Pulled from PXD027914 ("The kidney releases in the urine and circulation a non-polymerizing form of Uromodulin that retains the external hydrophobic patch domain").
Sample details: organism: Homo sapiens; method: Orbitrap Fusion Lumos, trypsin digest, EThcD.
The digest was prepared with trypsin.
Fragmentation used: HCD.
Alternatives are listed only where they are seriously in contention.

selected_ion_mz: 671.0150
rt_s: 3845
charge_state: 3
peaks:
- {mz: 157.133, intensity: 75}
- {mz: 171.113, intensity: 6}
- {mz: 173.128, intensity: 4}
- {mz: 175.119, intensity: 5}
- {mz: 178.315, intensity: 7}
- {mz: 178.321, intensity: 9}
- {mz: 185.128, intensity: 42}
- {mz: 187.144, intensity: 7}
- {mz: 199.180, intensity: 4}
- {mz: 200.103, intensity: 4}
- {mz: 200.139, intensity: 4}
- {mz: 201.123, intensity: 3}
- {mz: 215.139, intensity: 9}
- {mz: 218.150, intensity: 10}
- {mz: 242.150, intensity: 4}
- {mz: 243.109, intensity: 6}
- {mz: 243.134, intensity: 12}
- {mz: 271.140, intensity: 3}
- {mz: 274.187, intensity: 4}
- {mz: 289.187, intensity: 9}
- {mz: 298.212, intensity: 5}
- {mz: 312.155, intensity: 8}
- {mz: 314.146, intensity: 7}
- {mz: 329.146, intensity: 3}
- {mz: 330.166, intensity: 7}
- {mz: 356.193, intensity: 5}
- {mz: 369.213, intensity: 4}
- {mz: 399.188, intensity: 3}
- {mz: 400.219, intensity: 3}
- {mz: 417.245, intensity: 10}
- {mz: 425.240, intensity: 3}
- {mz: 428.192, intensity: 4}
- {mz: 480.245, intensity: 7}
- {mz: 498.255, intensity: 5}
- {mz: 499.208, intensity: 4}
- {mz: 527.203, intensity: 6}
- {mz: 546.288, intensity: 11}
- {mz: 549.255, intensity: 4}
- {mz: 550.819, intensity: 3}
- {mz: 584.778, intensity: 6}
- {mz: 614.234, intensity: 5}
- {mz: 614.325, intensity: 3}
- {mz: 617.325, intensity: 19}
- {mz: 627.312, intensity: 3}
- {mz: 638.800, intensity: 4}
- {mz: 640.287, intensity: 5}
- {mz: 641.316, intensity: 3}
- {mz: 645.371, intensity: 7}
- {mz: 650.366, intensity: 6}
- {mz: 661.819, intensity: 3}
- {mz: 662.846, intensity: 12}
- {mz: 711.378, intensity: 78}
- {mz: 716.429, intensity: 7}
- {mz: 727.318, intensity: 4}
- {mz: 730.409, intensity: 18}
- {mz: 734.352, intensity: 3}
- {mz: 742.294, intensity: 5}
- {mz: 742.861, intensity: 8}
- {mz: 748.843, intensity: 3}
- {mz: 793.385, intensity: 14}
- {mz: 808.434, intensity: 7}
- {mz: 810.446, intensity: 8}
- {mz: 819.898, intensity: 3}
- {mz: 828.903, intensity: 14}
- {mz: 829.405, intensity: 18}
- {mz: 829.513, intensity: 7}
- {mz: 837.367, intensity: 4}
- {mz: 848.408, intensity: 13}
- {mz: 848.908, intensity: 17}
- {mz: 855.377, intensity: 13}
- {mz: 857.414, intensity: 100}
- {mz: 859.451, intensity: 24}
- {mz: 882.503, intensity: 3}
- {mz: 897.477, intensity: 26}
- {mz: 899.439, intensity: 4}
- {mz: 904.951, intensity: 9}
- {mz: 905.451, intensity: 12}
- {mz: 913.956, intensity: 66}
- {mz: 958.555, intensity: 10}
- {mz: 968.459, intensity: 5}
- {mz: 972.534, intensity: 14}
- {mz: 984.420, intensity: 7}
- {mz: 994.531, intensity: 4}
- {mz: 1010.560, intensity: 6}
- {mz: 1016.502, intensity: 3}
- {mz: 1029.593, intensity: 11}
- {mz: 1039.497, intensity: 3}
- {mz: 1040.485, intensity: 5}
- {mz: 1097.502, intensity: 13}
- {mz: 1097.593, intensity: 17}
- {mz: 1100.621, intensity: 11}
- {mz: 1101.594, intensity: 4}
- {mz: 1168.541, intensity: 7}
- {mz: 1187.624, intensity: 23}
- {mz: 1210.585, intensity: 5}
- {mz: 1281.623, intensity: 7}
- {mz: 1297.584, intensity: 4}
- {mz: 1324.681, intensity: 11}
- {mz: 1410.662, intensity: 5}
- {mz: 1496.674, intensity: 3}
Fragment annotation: y(2) +AK = 218.150 | y(3) +A = 289.187 | y(4) +Q = 417.245 | y(5) +E = 546.288 | y(6) +A = 617.325 | y(7) +L = 730.409 | y(8) +E = 859.451 | y(9) +I = 972.534 | y(11) +SQ = 1187.624 | y(12) +H = 1324.681 | y(12)^2+ = 662.846 | y(13)^2+ +C[Carbamidomethyl] = 742.861 | y(14)^2+ +T = 793.385 | y(15)^2+ +A = 828.903 | y(16)^2+ +G = 857.414 | y(17)^2+ +I = 913.956 | b(2) +AI = 185.128 | b(3) +I = 298.212 | b(10) = 1039.497 | b(12) +IE = 1281.623 | b(12)^2+ = 641.316 | y(2)-18 = 200.139 | y(2)-17 = 201.123 | y(4)-17 = 400.219 | y(13)-17^2+ = 734.352 | y(15)-18^2+ = 819.898 | y(16)-18^2+ = 848.408 | y(16)-17^2+ = 848.908 | y(17)-18^2+ = 904.951 | y(17)-17^2+ = 905.451 | a(2) = 157.133 | int(IG) = 171.113 | int(QA) = 200.103 | int(IE-28) = 215.139 | int(QI) = 242.150 | int(IE) = 243.134 | int(QAA) = 271.140 | int(AEQ) = 329.146 | y(15)^2+ iso1 = 829.405
Plausible peptides:
1. AIIGATC[Carbamidomethyl]HSQIELAEQAAK (confidence 99%)
Modifications: carbamidomethylation on C7 | Elemental formula: C85H143N25O29S | Explained intensity: 58% | Backbone bonds with an ion: 15 of 18 | Neutral mass: 2010.023 Da | Order taken from the database: A1-I2, S9-Q10, A18-K19